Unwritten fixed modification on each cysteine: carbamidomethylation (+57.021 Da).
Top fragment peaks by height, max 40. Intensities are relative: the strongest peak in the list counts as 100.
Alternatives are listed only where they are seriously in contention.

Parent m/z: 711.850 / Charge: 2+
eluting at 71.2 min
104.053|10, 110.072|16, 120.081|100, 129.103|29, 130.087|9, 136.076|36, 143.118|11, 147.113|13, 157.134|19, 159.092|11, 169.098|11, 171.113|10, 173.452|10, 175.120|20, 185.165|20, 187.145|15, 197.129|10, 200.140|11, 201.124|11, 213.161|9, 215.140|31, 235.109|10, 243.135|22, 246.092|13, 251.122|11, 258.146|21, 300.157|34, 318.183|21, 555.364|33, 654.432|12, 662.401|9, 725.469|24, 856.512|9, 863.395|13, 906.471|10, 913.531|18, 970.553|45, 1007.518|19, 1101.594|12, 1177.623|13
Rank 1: AIDFIEEIGMER, fairly confident, 90%
Mods: none; Formula: C62H99N15O21S; Theoretical neutral mass: 1421.6861 Da; Explained intensity: 26%; Cleavages seen: 3 of 11; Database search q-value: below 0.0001; Order not fixed by the main ion series: A1-D3, F4-I5, E6-E11
Fragment ions:
175.120 y1 +R
863.395 y7
300.157 b3 +AID
157.134 a2
104.053 imm(M)
120.081 imm(F)

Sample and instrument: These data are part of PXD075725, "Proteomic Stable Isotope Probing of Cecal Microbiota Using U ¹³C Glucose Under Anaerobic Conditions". Sample conditions: organism: mouse cecal microbiota; treatment: 100% U-13C glucose labelling; medium: deoxygenated M9 medium with 0.3 g/L sodium thioglycolate; setting: anaerobic incubation. The protein sample was treated with trypsin for digestion. The instrument in this experiment was Orbitrap Fusion Lumos; ions were fragmented by HCD.